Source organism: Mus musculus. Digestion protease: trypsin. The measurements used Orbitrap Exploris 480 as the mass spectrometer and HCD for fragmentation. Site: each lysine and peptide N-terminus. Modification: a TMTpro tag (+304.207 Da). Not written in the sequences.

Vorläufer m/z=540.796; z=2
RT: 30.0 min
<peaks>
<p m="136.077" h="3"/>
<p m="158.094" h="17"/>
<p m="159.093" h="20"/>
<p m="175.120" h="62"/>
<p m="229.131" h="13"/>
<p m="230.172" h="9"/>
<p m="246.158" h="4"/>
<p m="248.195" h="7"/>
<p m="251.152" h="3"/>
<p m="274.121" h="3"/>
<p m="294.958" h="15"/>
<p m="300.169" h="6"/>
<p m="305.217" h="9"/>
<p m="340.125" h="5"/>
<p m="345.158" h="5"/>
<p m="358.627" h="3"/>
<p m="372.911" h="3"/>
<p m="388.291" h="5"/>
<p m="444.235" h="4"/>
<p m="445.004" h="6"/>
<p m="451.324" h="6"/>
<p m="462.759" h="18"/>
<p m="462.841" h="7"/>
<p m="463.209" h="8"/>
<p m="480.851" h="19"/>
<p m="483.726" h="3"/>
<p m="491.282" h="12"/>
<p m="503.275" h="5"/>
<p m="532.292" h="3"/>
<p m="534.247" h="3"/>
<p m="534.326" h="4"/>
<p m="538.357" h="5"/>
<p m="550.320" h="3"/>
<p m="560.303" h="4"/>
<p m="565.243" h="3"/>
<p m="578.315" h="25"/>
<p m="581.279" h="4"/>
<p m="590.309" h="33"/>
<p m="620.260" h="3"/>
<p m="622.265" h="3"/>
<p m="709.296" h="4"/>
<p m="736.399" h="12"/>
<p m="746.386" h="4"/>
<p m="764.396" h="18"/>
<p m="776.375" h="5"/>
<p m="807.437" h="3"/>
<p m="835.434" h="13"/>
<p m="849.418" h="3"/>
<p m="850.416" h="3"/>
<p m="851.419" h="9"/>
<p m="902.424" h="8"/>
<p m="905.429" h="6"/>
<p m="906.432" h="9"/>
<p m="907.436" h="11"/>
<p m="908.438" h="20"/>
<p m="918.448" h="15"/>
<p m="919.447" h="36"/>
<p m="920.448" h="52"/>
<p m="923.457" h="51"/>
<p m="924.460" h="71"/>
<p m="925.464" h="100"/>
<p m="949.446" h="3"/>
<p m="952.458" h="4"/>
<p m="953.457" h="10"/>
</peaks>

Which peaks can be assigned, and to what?
175.12: y1 +R, 246.16: y2 +A, 503.28: y4 +WA, 590.31: y5 +S, 491.28: b2 +GE, 578.32: b3 +S, 764.40: b4 +W, 835.43: b5 +A, 158.09: y1-NH3, 229.13: y2-NH3, 300.17: y3-NH3, 560.30: b3-H2O, 746.39: b4-H2O, 550.32: a3, 736.40: a4, 807.44: a5, 345.16: int SWA, 159.09: immonium W, 305.22: cleaved tag

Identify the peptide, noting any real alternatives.
GESWAAR
Probability correct: 95%

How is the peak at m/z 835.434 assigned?
For m/z 835.434, the assignment is b5: the first 5 residues (GESWA), charge 1+.

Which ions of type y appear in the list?
y1, y2, y4 and y5.